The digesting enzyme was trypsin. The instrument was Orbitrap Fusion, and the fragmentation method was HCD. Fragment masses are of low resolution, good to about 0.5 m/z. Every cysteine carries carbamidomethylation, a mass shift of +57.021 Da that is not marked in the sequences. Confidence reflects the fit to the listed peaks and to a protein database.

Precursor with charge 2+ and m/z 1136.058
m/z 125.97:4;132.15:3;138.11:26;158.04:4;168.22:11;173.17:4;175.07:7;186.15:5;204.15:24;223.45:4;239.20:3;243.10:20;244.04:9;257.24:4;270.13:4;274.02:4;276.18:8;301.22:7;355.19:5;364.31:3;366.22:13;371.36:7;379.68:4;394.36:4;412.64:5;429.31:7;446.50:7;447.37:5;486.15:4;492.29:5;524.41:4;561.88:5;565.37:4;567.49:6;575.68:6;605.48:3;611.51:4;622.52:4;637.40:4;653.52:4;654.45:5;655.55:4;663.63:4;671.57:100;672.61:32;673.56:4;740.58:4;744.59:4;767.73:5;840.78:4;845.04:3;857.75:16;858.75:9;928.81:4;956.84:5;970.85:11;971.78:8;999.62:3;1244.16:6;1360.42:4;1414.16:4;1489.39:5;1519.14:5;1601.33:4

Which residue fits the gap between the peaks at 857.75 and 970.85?
A difference of 113.10 is observed; it matches leucine or isoleucine (L/I), residue mass 113.08.

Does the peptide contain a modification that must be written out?
Modifications to report: none.

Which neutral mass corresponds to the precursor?
It comes to 2270.101 Da, via (m/z − 1.00728) × 2.

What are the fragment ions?
* 446.50 = y4
* 857.75 = y8
* 970.85 = y9 +L
* 622.52 = y12²⁺ +SSV
* 744.59 = y14²⁺ +ED
* 243.10 = b2 +NQ
* 840.78 = y8-NH3
* 654.45 = b6-NH3
* 767.73 = b7-NH3
* 671.57 = y7 or b6
* 858.75 = y8 iso1
* 971.78 = y9 iso1

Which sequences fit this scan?
* NQQDGQLEDSSVLWPGAGTIR | 0.99

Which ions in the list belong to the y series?
y4, y8, y9, y12 and y14.